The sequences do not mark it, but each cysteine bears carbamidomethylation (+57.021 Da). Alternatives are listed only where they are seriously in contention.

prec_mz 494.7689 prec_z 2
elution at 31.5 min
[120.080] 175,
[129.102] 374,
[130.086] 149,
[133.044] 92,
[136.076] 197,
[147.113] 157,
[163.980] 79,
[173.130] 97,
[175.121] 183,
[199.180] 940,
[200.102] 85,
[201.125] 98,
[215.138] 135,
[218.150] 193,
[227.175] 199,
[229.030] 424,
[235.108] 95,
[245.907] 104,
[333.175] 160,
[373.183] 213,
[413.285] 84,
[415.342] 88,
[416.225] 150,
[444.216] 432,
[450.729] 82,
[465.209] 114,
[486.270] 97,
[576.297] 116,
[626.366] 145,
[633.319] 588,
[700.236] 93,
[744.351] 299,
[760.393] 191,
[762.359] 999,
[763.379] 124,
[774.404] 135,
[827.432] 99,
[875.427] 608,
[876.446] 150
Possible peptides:
1) ILEGSGVDAK (very high, 99%)
Modifications: none
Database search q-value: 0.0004
Source protein: TRPM8 channel-associated factor 1 (TCAF1, Q9Y4C2)
Protein positions: 104-113
Species: Homo sapiens
Precursor neutral mass: 987.523 Da
Explained peaks: 147.113 = y1 | 218.150 = y2 | 333.175 = y3 | 576.297 = y6 | 633.319 = y7 | 762.359 = y8 | 227.175 = b2 | 129.102 = y1-H2O | 130.086 = y1-NH3 | 201.125 = y2-NH3 | 744.351 = y8-H2O | 199.180 = a2

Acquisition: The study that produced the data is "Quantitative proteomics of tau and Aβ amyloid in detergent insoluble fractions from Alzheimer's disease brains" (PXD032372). The sample was taken from Homo sapiens. Sample conditions: material: frontal cortex; clinical group: Alzheimer's disease. Cleavage enzyme: trypsin. Instrument and fragmentation method: Orbitrap Eclipse, HCD.